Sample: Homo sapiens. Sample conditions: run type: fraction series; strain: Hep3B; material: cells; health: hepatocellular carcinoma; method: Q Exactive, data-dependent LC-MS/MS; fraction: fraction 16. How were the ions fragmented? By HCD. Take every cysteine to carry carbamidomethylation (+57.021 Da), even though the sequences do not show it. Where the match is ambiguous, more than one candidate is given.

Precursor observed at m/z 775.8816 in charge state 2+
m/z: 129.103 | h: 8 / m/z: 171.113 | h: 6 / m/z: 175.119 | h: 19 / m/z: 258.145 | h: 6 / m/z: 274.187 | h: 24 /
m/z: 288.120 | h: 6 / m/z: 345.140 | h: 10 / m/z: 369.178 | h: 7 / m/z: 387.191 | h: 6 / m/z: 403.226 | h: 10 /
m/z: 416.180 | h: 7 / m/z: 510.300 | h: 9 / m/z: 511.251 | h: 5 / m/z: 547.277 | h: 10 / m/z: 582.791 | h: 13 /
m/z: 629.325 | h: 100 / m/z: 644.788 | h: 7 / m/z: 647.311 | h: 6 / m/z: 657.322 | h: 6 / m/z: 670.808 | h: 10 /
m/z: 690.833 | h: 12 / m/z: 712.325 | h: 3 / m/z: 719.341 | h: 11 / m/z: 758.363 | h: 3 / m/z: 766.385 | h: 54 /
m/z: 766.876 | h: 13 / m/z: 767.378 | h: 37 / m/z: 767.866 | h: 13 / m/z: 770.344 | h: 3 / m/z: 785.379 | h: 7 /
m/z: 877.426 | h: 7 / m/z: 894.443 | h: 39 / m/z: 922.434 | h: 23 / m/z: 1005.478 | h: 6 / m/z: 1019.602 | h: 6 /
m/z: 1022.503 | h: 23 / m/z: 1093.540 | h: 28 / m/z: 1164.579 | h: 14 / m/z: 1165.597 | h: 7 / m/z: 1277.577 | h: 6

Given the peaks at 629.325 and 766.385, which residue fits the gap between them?
Observed 137.060, residue mass 137.059, matched to histidine (H).

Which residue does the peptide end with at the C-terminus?
Arginine, symbol R.

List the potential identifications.
LGSEAAQQHPEEVR
Confidence: very strong

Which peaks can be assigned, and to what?
y5: 629.325
y6: 766.385
y7: 894.443
y9: 1093.540
y2: 274.187
y8: 1022.503
b9: 922.434
y1: 175.119
y10: 1164.579
y10++: 582.791
prec-H2O++: 766.876
y12++: 690.833
y13++: 719.341
internal GSEA: 345.140
y3: 403.226
y9++: 547.277
b8: 785.379
y7-NH3: 877.426
b4-H2O: 369.178
y8-NH3: 1005.478
b12: 1277.577
b4: 387.191
y11++: 647.311
internal SEA: 288.120
b2: 171.113
b3: 258.145
b7: 657.322
b6-H2O: 511.251

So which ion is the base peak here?
At m/z 629.325 the ion is y5, which denotes the last 5 residues (PEEVR), charge 1+.

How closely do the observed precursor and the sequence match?
The calculated m/z equals 775.8815; accordingly, the error equals +0.1 ppm.

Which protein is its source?
Dipeptidyl peptidase 3 (DPP3, Q9NY33), residues 128 to 141.